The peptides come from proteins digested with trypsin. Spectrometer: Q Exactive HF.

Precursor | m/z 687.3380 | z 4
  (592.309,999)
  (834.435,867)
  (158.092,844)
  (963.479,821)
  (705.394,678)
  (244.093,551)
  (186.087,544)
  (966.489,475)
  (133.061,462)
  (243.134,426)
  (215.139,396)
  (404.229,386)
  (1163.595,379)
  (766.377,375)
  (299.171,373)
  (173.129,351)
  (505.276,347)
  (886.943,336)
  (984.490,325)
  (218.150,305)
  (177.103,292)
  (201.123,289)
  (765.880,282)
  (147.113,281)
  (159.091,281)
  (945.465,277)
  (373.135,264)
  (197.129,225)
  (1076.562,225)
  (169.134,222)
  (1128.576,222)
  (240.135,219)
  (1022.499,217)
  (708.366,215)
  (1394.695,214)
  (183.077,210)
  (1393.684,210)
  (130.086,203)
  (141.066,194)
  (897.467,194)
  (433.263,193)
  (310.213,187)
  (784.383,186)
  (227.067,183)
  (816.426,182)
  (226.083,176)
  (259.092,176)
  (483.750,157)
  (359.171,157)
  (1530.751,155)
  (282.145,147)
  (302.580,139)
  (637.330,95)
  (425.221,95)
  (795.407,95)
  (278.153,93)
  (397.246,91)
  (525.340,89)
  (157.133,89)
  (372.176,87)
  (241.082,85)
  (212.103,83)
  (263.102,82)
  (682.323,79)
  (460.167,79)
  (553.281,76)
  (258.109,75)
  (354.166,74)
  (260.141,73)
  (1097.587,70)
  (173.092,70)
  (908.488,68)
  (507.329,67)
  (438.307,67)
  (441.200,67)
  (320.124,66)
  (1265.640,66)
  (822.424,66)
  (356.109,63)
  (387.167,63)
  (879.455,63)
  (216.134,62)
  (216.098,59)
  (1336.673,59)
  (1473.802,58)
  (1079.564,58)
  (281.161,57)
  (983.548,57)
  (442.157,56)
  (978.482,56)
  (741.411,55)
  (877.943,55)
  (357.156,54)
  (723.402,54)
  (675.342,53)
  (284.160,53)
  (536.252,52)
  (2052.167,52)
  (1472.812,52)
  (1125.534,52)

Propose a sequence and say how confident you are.
NAIEAGFDGVEIHGAHGYLLEQFMK - firm

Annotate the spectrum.
* 130.086 = y1-NH3
* 147.113 = y1
* 158.092 = a2
* 186.087 = b2
* 258.109 = int. EAG
* 260.141 = y2-H2O
* 278.153 = y2
* 281.161 = b3-H2O
* 282.145 = b3-NH3
* 299.171 = b3
* 320.124 = int. GFD
* 425.221 = y3
* 536.252 = y4-NH3
* 553.281 = y4
* 682.323 = y5
* 765.880 = y13++
* 766.377 = y13++ 13C
* 795.407 = y6
* 822.424 = y14++
* 877.943 = y15-H2O++
* 886.943 = y15++
* 908.488 = y7
* 1022.499 = y18++
* 1128.576 = y9
* 1265.640 = y10
* 1336.673 = y11
* 1393.684 = y12
* 1394.695 = y12 13C
* 1530.751 = y13

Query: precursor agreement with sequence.
From the calculated m/z, 687.3378, an error of +0.3 ppm follows.